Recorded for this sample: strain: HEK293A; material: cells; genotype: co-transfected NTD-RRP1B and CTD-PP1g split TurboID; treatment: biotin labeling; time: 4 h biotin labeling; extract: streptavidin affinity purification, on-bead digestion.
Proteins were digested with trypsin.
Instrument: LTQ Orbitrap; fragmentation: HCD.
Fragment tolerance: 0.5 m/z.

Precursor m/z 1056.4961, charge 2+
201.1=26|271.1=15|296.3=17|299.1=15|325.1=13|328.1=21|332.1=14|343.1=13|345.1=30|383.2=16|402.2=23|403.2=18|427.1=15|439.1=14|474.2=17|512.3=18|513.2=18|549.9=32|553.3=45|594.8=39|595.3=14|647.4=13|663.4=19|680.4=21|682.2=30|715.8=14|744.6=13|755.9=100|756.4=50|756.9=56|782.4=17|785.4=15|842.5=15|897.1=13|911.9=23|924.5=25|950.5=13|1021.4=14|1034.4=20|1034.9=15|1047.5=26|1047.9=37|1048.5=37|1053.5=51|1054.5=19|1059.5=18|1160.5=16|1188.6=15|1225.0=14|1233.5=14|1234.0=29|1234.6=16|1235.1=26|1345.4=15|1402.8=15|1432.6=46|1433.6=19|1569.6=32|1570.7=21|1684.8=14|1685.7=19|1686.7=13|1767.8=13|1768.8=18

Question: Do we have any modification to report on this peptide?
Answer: No, there is none to report.

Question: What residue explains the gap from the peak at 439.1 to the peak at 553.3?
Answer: The step is 114.2; asparagine (N) has residue mass 114.0 and matches it.

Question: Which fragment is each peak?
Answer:
439.1: y_3 +YTR
553.3: y_4 +N
682.2: y_5 +E
924.5: y_7 +LE
1053.5: y_8 +E
1345.4: y_10 +YE
1432.6: y_11 +S
1569.6: y_12 +H
785.4: y_12^2
1767.8: y_14 +VV
345.1: b_3 +GMR
680.4: b_6 +VVH
1059.5: b_9 +SYE
1188.6: b_10 +E
594.8: b_10^2
715.8: b_12^2 +LE
328.1: b_3-NH3
427.1: b_4-NH3
663.4: b_6-NH3
1160.5: a_10
1047.9: prec-H2O^2
1054.5: y_8 13C
1433.6: y_11 13C
1570.7: y_12 13C
1768.8: y_14 13C

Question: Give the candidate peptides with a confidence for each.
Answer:
* GMRVVHSYEELEENYTR 99%

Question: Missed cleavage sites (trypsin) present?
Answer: Number missed: 1, directly after R3.

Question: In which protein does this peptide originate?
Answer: Pyruvate carboxylase, mitochondrial (PC, P11498), residues 203 to 219.

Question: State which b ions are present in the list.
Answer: b3, b6, b9, b10 and b12.